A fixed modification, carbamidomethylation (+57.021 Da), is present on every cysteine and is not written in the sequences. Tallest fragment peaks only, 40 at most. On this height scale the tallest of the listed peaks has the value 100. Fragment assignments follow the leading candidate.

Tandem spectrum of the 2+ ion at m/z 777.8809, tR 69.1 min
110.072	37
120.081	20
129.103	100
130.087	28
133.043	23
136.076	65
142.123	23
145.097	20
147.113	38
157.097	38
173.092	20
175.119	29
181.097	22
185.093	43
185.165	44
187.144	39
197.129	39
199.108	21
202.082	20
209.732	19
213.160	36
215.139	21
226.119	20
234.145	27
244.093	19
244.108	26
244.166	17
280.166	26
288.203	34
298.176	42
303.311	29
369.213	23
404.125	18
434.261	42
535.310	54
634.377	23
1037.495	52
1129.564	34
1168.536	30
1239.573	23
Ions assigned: 147.113 (y_1 +K) | 234.145 (y_2 +S) | 434.261 (y_4 +SL) | 535.310 (y_5 +T) | 634.377 (y_6 +V) | 1037.495 (y_9 +CNE) | 1168.536 (y_10 +M) | 1239.573 (y_11 +A) | 215.139 (b_2 +LT) | 129.103 (y_1-H2O) | 130.087 (y_1-NH3) | 197.129 (b_2-H2O) | 298.176 (b_3-H2O) | 369.213 (b_4-H2O) | 187.144 (a_2) | 404.125 (int CNE) | 133.043 (imm. C(cam))
Top hit: LTTAMCNEVTSLSK
Match confidence: 99%
Formula: C63H111N17O24S2
Theoretical neutral mass: 1553.7429 Da
Precursor mass error: +2.8 ppm
Bond coverage: 9 of 13
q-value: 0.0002
Source protein: Protein Noxp20 (Fam114a1, Q9D281)

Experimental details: The sample was obtained from Mus musculus. AT2 cells isolated, proteins extracted by MPLEx, reduced, alkylated, trypsin digested, C18 desalted; nanoLC (70 cm C18) on Q Exactive HF-X, data-dependent HCD, label-free. The sample: strain: C57BL/6J; material: isolated lung alveolar type 2 cells; genotype: Sftpc I73T knock-in with Emc3 deletion in AT2 cells (I73T/CreERT;Emc3 flox/flox). Digestion: trypsin. Fragmentation method: HCD.